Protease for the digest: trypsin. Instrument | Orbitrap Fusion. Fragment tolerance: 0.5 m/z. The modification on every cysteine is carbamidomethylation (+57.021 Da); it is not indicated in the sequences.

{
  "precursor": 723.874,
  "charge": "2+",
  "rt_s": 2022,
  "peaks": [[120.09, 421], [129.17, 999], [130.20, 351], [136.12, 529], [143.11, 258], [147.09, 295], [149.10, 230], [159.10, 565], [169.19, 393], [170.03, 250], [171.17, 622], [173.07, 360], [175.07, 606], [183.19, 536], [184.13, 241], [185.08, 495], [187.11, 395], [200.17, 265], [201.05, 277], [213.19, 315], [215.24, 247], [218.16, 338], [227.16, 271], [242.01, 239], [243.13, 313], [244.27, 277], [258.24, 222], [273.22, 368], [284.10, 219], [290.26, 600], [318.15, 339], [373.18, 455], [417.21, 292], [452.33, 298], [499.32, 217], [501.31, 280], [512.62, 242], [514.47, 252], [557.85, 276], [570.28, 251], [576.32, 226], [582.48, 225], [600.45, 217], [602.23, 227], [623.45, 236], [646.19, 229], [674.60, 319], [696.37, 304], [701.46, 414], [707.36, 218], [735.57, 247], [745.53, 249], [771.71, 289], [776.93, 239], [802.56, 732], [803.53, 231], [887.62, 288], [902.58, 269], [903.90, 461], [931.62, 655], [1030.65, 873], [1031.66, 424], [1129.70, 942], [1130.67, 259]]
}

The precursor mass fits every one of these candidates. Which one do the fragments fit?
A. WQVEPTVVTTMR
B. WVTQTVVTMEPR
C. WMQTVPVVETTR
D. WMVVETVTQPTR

D. Matching b and y ions: 2 for A, 1 for B, 5 for C and 11 for D.

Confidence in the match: 99%
Peak labels: y1 at 175.07; y3 at 373.18; y4 at 501.31; y6 at 701.46; y7 at 802.56; y8 at 931.62; y9 at 1030.65; y10 at 1129.70; b2 at 318.15; b3 at 417.21; y2-18 at 258.24; b4-17 at 499.32; a2 at 290.26; y7+i at 803.53; y9+i at 1031.66; y10+i at 1130.67